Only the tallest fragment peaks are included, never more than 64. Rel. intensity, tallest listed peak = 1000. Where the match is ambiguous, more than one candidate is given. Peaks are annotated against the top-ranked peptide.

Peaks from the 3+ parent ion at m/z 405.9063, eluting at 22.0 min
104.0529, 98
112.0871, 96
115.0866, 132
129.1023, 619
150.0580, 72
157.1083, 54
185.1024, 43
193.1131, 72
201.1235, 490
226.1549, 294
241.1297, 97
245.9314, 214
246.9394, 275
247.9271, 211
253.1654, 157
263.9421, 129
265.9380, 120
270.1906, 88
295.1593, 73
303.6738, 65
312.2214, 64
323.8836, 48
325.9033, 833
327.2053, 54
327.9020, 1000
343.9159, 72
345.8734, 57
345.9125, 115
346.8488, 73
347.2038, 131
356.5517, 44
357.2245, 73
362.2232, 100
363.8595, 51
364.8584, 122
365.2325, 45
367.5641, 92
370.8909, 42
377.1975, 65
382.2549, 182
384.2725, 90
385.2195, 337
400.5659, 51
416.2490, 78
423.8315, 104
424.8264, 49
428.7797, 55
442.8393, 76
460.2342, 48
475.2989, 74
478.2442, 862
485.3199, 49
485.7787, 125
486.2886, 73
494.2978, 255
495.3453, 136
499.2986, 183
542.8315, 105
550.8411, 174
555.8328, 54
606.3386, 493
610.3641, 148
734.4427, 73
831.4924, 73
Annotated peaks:
ion	m/z
y4	478.2442
y5	606.3386
a2	201.1235
b3	385.2195
y8^2	494.2978
int RPK	382.2549
y9^2	550.8411
b5	610.3641
y8-NH3^2	485.7787
Imm-M	104.0529
Imm-R-NH3	112.0871
y9^3	367.5641
y7^2	416.2490
y5-NH3^2	295.1593
a3	357.2245
y6	734.4427
y7	831.4924
b3^2	193.1131
y1	150.0580
y5^2	303.6738
y3	377.1975
y4-H2O	460.2342
Putative peptide: DLRPKKTRAM [99%]
Modifications: none; Monoisotopic mass: 1214.6918 Da; Matched intensity: 39%; Backbone bonds with an ion: 8 of 9; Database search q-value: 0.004; Source protein: Large ribosomal subunit protein uL29 (RPL35, P42766); Residues: 82-91; Taxon: Homo sapiens

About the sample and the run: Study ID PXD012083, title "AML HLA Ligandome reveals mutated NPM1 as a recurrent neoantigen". Biological source: Homo sapiens. Conditions of this sample: material: peripheral blood mononuclear cells; clinical group: acute myeloid leukemia; extract: HLA-bound peptides (immunoprecipitation). These are peptides measured without any protease digest. The method of fragmentation was HCD.